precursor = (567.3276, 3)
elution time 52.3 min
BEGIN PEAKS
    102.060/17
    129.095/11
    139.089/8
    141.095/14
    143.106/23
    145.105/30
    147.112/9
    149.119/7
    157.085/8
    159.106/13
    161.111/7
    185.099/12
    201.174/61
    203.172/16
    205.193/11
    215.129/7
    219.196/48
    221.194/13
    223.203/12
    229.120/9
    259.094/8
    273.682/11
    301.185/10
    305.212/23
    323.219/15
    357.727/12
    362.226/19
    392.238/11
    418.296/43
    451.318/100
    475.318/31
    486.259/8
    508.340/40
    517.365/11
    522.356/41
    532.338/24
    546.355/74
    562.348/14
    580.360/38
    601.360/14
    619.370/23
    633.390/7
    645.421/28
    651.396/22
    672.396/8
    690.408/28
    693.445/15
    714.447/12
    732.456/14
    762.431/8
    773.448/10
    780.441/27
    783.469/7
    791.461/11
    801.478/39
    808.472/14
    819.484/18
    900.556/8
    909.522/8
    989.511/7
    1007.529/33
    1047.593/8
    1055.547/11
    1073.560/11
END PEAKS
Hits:
  (itraq8)-LNSATTDLEK(itraq8): 0.99
Mods: an iTRAQ 8-plex tag on the N-terminus and an iTRAQ 8-plex tag on K10; Formula: C59[13C]14H126N18[15N]2O25; Calculated mass: 1698.9613 Da; Bond coverage: 9 of 9; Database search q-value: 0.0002; Precursor neutral mass: 1698.961 Da; Order taken from the database: none
Annotation:
m/z 305.212: intact tag
m/z 418.296: b1
m/z 451.318: y1
m/z 532.338: b2
m/z 562.348: y2-H2O
m/z 580.360: y2
m/z 601.360: b3-H2O
m/z 619.370: b3
m/z 672.396: b4-H2O
m/z 690.408: b4
m/z 693.445: y3
m/z 773.448: b5-H2O
m/z 791.461: b5
m/z 808.472: y4
m/z 909.522: y5
m/z 989.511: b7-H2O
m/z 1007.529: b7
Probably mixed in: (itraq8)-GIAVSSVEEAK(itraq8) (3+, m/z 566.67): b2 475.318, y2 522.356, b3 546.355, b4 645.421, y3 651.396, b5 732.456, y4 780.441, b6 819.484, b8 1047.593

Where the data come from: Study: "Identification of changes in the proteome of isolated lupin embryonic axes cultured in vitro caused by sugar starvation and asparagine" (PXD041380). Species in the dataset: Lupinus albus and Lupinus mutabilis. Sample conditions: material: embryonic axes; time: 96 h in vitro culture; medium: Heller medium. Proteins were cut into peptides with trypsin. Spectra were acquired on Q Exactive.